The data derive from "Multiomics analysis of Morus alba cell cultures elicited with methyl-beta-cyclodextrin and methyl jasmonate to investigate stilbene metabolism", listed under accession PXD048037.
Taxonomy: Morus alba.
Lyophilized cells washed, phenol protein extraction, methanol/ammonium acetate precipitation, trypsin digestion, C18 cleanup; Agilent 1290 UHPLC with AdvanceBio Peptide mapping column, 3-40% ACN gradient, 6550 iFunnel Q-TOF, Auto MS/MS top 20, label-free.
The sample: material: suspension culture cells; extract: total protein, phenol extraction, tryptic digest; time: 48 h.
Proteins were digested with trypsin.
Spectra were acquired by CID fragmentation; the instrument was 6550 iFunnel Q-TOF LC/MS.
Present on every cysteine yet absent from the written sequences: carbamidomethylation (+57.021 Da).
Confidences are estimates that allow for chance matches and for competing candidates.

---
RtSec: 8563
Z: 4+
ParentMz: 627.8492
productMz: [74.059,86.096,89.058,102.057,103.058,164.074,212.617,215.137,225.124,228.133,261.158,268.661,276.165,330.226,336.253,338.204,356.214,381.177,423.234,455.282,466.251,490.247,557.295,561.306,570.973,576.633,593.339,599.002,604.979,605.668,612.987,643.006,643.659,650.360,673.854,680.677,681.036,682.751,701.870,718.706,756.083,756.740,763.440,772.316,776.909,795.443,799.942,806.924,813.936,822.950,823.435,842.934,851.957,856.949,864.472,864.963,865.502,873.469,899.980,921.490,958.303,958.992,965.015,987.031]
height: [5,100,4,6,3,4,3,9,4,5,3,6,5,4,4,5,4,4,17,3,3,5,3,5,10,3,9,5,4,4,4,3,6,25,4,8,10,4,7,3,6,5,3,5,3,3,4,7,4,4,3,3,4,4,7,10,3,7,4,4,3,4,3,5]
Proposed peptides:
  ELLLLDVTPLSLGIETLGGIFTR plus a potassium ion in place of a proton (+37.956 Da), site not determined, uncertain
Assignments:
imm(L/I): 86.096
y6: 650.360
y3: 423.234
a2: 215.137
y5: 593.339
a1: 102.057
y4++: 268.661
internal LGG: 228.133
y2: 276.165
imm(T): 74.059
b3-H2O: 338.204
b2-H2O: 225.124
y16++: 856.949
b3: 356.214
internal IF: 261.158
y7: 763.440
internal LLLD: 455.282